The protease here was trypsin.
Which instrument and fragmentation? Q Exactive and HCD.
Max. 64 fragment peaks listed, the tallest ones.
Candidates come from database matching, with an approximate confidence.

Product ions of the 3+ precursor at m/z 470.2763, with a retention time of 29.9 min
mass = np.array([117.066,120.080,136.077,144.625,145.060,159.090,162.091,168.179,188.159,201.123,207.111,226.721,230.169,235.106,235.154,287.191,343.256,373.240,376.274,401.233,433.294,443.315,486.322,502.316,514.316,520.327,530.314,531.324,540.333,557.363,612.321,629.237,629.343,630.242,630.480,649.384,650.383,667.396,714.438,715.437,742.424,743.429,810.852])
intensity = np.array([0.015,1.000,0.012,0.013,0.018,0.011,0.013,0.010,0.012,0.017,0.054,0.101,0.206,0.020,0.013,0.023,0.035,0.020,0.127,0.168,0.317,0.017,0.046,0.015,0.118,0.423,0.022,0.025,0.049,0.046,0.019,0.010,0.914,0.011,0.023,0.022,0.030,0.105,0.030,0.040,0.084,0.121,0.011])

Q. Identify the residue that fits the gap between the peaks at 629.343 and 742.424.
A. Between the peaks lies a gap of 113.081, matching leucine or isoleucine (L/I), for which the residue mass is 113.084.

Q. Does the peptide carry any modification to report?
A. Yes - a TMT 6/10/11-plex tag on the N-terminus and a TMT 6/10/11-plex tag on K9.

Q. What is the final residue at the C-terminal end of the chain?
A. Lysine (K)

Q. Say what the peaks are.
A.
117.066: int(SG-CO)
120.080: imm F
145.060: int(SG)
207.111: int(FS-CO)
230.169: whole tag
235.106: int(FS)
287.191: b1
373.240: a2
376.274: y1
401.233: b2
433.294: y2
486.322: a3
502.316: y3-H2O
514.316: b3
520.327: y3
612.321: b4-NH3
629.343: b4
649.384: y4-H2O
667.396: y4
714.438: a5
742.424: b5

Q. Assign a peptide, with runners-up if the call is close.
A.
1. (tmt)-GNLDIFSGK(tmt): confident

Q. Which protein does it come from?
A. PLAT domain-containing protein 2 (PLAT2, Q9SIE7), residues 85 to 93; number of other genes with the same peptide: 1.

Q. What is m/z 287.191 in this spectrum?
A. m/z 287.191, ion b1, the first residue (G), charge 1+.

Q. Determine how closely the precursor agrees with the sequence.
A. The calculated m/z is 470.2782, so the error is -4.0 ppm.

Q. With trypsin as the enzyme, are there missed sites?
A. Count: 0.